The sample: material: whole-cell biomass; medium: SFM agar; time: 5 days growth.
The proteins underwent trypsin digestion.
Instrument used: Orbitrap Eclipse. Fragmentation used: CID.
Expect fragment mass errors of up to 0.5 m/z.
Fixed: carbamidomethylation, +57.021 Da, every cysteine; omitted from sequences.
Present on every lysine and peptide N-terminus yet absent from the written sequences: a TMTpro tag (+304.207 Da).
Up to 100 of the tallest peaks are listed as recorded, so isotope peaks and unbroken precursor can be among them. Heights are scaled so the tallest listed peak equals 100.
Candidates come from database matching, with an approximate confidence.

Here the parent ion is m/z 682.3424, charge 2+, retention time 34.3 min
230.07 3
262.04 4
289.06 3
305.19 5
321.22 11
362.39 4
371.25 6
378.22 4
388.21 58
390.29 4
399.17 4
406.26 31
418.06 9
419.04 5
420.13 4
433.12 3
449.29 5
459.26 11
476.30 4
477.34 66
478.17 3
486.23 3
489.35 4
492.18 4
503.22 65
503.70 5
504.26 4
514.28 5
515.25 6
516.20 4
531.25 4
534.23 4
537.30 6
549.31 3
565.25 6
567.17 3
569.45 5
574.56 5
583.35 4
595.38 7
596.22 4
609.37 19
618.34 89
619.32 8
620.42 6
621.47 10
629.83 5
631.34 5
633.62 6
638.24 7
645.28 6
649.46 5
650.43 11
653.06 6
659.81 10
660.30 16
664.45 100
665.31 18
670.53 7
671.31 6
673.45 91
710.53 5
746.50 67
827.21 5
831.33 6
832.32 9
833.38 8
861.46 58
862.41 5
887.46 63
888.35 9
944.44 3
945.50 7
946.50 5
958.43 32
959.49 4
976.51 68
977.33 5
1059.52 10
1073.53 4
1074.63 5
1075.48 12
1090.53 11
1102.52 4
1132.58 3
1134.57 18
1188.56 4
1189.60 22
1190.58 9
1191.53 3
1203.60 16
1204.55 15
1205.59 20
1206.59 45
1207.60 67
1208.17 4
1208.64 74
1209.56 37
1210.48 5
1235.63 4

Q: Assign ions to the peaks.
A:
mz,ion
388.21,y3 +NVR
503.22,y4 +D
618.34,y5 +D
887.46,y8 +PGD
958.43,y9 +A
406.26,b1 +T
477.34,b2 +A
631.34,b4 +PG
746.50,b5 +D
861.46,b6 +D
976.51,b7 +D
1090.53,b8 +N
1189.60,b9 +V
371.25,y3-NH3
486.23,y4-NH3
459.26,b2-H2O
1073.53,b8-NH3
378.22,a1
449.29,a2
673.45,precursor-H2O++
478.17,b2 iso1
619.32,y5 iso1
862.41,b6 iso1
888.35,y8 iso1
959.49,y9 iso1
977.33,b7 iso1
1190.58,b9 iso1

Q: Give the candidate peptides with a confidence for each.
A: TAPGDDDNVR 99%

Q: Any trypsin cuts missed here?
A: No site was missed.

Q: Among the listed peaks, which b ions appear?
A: b1, b2, b4, b5, b6, b7, b8 and b9.

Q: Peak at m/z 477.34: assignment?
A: The ion b2 accounts for m/z 477.34: the first 2 residues (TA), charge 1+.

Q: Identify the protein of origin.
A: Acylhydrolase (KY5_6656c, A0A291QJN2), residues 92 to 101.